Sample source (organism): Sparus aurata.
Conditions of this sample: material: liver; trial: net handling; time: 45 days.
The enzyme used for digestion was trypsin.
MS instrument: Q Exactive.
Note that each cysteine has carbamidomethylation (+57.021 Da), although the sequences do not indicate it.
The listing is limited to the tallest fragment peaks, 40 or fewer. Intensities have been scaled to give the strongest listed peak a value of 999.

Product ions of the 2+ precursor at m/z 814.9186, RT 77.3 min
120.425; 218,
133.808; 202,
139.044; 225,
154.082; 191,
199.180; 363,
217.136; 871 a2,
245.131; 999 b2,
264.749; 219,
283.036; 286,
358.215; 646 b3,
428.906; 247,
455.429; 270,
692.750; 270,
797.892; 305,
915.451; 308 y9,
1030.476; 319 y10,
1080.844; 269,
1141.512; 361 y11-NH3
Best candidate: MILIQDGSQGPNIDK
Probability correct: 90%
Molecular formula: C69H117N19O24S
Monoisotopic mass: 1627.8240 Da
Precursor error: -0.8 ppm
Bonds covered: 4 of 14
Residues whose order the peaks leave open: M1-I2, I4-Q5, G7-K15